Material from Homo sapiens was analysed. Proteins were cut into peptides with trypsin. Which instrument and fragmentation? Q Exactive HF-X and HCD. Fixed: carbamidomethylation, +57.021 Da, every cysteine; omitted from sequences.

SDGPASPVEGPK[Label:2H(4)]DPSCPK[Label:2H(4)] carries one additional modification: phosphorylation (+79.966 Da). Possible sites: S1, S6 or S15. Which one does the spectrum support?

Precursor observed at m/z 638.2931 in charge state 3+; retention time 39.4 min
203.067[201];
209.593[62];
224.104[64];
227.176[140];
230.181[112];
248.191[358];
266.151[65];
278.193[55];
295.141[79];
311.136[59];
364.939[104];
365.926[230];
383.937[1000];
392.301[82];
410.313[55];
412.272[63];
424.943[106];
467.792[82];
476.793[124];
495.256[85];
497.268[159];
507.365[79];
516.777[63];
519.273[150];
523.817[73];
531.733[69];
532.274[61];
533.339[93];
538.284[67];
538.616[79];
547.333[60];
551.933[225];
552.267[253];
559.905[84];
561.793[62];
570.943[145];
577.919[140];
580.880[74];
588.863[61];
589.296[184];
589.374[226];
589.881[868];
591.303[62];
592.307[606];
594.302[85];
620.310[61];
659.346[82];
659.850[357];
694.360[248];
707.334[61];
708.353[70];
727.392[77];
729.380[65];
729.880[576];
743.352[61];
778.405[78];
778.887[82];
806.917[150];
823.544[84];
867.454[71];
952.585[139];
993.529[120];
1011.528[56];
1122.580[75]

The modification sits at S6, so the peptide is SDGPAS[Phospho]PVEGPK[Label:2H(4)]DPSCPK[Label:2H(4)]. Evidence: b2 at 203.067 and y13 2+ at 743.352. Fits S6. Does not fit S1. Ion(s) y9 2+ at 497.268, y5 at 592.307 and y12 2+ at 659.850: match for S6, no match for S15.

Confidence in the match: 0.99
Labelled peaks:
592.307 y5
729.880 y14-H3PO4 2+
248.191 y2
659.850 y12 2+
552.267 y15 3+ iso1
694.360 y13-H3PO4 2+
551.933 y15 3+
203.067 b2
497.268 y9 2+
806.917 y16-H3PO4 2+
570.943 y16 3+
993.529 y9
230.181 y2-H2O
495.256 y4
778.405 y15-H3PO4 2+
1122.580 y10
561.793 y10 2+
707.334 y6
743.352 y13 2+